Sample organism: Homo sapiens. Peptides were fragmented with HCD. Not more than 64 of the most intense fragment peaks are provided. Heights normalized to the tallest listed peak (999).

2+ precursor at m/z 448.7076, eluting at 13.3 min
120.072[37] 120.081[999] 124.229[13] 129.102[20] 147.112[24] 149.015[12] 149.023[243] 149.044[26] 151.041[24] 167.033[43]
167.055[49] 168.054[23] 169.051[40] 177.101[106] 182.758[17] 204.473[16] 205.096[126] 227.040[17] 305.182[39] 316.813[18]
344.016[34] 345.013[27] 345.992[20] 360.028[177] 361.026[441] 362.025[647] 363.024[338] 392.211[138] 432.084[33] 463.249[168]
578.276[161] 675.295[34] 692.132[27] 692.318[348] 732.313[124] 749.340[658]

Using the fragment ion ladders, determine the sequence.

Precursor m/z 448.7076 at 2+ works out to 895.401 Da neutral mass.

y series, read from the C-terminus, beginning at water plus a proton (19.018):
y1 147.112: +128.094 = K
y3 305.182: +158.070 = possibly A + S, or G + T
y4 392.211: +87.029 = S
y5 463.249: +71.038 = A
y6 578.276: +115.027 = D
y7 692.318: +114.042 = N
y8 749.340: +57.022 = G
From the last y ion to the whole peptide (MH+): 147.07 = F

These singly charged ions give only part of the sequence: FGNDAS[158.070 Da]K.

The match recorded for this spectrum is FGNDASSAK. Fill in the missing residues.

158.070: SA, 158.069 by calculation
The whole peptide comes to 895.404 Da, against 895.401 measured.

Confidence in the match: 0.99
Identified fragments: 120.08 = imm(F); 129.10 = y1-H2O; 147.11 = y1; 177.10 = a2; 205.10 = b2; 305.18 = y3; 392.21 = y4; 463.25 = y5; 578.28 = y6; 675.30 = y7-NH3; 692.32 = y7; 732.31 = y8-NH3; 749.34 = y8